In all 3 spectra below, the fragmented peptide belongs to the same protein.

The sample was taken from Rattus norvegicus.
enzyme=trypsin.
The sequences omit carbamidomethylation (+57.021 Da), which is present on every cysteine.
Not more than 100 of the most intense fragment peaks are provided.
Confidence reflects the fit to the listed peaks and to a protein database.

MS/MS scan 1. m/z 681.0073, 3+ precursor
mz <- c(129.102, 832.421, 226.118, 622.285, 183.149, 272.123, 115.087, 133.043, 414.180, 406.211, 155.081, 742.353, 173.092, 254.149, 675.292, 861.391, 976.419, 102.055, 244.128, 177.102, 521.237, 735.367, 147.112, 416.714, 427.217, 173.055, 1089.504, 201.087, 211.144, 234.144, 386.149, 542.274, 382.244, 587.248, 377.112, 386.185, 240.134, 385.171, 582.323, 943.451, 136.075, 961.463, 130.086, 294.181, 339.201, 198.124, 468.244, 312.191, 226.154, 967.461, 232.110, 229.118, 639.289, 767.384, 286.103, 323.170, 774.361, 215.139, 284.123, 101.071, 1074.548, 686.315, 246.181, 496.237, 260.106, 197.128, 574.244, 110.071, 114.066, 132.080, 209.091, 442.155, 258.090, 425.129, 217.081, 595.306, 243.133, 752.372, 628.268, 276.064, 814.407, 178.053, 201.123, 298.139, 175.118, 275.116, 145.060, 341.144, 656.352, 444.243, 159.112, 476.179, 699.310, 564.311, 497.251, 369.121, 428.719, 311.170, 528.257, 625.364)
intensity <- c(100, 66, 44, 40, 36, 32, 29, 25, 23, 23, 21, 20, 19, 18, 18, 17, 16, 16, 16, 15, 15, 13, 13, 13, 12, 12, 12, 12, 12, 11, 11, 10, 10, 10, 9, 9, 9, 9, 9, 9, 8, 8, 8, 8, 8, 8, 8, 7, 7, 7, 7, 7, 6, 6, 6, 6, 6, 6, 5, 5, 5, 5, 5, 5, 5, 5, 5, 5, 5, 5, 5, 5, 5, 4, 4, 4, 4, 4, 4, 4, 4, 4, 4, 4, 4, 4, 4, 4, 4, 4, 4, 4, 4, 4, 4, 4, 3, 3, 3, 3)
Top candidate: AEKPGVCPQLEPITDCVK, probability 99%
Ion assignments: Imm-Q at 101.071, Imm-E at 102.055, y_1-H2O at 129.102, y_1-NH3 at 130.086, Imm-C(cam) at 133.043, y_1 at 147.112, a_2 at 173.092, b_2 at 201.087, y_2 at 246.181, int(PGV) at 254.149, int(PIT-H2O) at 294.181, b_3-H2O at 311.170, int(PIT) at 312.191, int(PQL) at 339.201, int(TDC) at 377.112, int(KPGV) at 382.244, int(CPQ) at 386.149, y_3 at 406.211, int(PGVC) at 414.180, y_7^2+ at 416.714, int(PITD) at 427.217, int(PQLE) at 468.244, int(TDCV) at 476.179, y_4 at 521.237, b_6-H2O at 564.311, b_6 at 582.323, int(PITDC) at 587.248, y_5 at 622.285, int(PGVCPQ) at 639.289, int(PITDCV) at 686.315, y_6 at 735.367, b_7 at 742.353, b_14-NH3^2+ at 752.372, y_7-H2O at 814.407, y_7 at 832.421, y_8-H2O at 943.451, y_8 at 961.463, b_9 at 967.461, y_9 at 1074.548

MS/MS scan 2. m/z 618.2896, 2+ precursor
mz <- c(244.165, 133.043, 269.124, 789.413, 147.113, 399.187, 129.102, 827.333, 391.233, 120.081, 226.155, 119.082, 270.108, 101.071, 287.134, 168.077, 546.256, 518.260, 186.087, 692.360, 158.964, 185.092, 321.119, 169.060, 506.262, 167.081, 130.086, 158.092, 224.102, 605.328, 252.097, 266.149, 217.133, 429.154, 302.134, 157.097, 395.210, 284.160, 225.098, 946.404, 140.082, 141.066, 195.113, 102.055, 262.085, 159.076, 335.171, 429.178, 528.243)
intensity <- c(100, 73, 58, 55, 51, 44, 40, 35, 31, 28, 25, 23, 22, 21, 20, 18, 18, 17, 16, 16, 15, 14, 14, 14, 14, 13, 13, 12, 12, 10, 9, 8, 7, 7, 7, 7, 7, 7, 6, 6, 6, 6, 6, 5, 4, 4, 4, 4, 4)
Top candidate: QGTCPSVDFPK, probability 99%
Ion assignments: a_1 at 101.071, Imm-F at 120.081, y_1-H2O at 129.102, y_1-NH3 at 130.086, Imm-C(cam) at 133.043, int(GT-H2O) at 141.066, y_1 at 147.113, int(PS-CO) at 157.097, a_2 at 158.092, int(GT) at 159.076, int(PS-H2O) at 167.081, b_2-H2O at 168.077, b_2-NH3 at 169.060, int(PS) at 185.092, b_2 at 186.087, y_2-H2O at 226.155, y_2 at 244.165, int(TC) at 262.085, int(PSV-H2O) at 266.149, b_3-H2O at 269.124, b_3-NH3 at 270.108, int(PSV) at 284.160, b_3 at 287.134, int(SVD) at 302.134, y_3 at 391.233, y_7^2+ at 395.210, int(PSVD) at 399.187, b_4-H2O at 429.154, y_4 at 506.262, int(PSVDF) at 546.256, y_5 at 605.328, y_6 at 692.360, y_7 at 789.413, b_8-H2O at 827.333

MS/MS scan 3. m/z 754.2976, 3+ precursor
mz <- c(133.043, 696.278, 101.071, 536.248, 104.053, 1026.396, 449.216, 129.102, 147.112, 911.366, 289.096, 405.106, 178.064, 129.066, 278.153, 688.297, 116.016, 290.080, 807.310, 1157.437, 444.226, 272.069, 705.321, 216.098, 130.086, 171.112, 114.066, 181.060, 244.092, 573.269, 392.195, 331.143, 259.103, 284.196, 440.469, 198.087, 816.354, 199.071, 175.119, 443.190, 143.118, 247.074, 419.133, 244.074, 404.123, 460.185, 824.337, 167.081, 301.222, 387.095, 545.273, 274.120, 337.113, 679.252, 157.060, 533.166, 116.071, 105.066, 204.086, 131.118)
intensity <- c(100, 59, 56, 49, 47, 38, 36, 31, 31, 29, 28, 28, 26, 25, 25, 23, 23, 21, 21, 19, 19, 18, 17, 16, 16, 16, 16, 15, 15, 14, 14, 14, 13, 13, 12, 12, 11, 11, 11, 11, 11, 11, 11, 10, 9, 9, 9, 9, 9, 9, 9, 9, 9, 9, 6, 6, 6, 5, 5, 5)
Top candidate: LGLCEDQCQMDSQCSGNMK, probability 99%
Ion assignments: Imm-Q at 101.071, Imm-M at 104.053, y_1-H2O at 129.102, y_1-NH3 at 130.086, Imm-C(cam) at 133.043, a_2 at 143.118, y_1 at 147.112, b_2 at 171.112, int(SQ-H2O) at 198.087, int(SQ) at 216.098, int(DQ) at 244.092, int(MD) at 247.074, int(SGN) at 259.103, int(CE-H2O) at 272.069, int(LC) at 274.120, y_2 at 278.153, b_3 at 284.196, int(QC) at 289.096, int(CE) at 290.080, int(GLC) at 331.143, int(CED-H2O) at 387.095, y_3 at 392.195, int(DQC) at 404.123, int(CED) at 405.106, int(CSGN) at 419.133, b_4 at 444.226, y_4 at 449.216, int(GLCE) at 460.185, int(CEDQ) at 533.166, y_5 at 536.248, a_5 at 545.273, b_5 at 573.269, y_6-NH3 at 679.252, b_6 at 688.297, y_6 at 696.278, y_7-NH3 at 807.310, b_7 at 816.354, y_7 at 824.337, y_8 at 911.366, y_9 at 1026.396, y_10 at 1157.437

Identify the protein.
WAP four-disulfide core domain protein 2 (Wfdc2, Q8CHN3).

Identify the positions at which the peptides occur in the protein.
AEKPGVCPQLEPITDCVK (30-47), QGTCPSVDFPK (123-133), LGLCEDQCQMDSQCSGNMK (134-152).

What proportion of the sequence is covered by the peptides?
The protein has 168 residues and they cover 48 of them (29%).